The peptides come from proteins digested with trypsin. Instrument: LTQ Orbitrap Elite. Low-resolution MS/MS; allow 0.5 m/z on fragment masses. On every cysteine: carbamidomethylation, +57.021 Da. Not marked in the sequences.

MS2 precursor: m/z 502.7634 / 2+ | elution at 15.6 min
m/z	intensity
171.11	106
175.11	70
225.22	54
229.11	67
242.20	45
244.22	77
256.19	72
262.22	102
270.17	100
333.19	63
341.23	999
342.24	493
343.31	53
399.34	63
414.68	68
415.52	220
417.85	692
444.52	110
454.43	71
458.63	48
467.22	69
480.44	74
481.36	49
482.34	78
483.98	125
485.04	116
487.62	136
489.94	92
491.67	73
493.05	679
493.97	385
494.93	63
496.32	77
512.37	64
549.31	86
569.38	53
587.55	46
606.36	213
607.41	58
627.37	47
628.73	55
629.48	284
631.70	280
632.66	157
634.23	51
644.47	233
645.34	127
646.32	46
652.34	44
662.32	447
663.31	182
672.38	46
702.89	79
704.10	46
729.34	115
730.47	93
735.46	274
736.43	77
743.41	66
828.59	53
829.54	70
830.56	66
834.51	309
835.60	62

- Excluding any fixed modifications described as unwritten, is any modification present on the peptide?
  No, none to report.

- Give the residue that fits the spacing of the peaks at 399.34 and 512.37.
  The gap comes to 113.03. The residue that fits is leucine or isoleucine (L/I), residue mass 113.08.

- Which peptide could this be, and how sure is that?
  - AVVELCASR (0.99)

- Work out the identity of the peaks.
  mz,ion
175.11,y1
262.22,y2
333.19,y3
493.05,y4
606.36,y5
735.46,y6
834.51,y7
417.85,y7^2+
171.11,b2
270.17,b3
399.34,b4
512.37,b5
672.38,b6
743.41,b7
244.22,y2-H2O
242.20,a3
607.41,y5 M+1
736.43,y6 M+1
835.60,y7 M+1

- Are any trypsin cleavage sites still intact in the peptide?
  None present.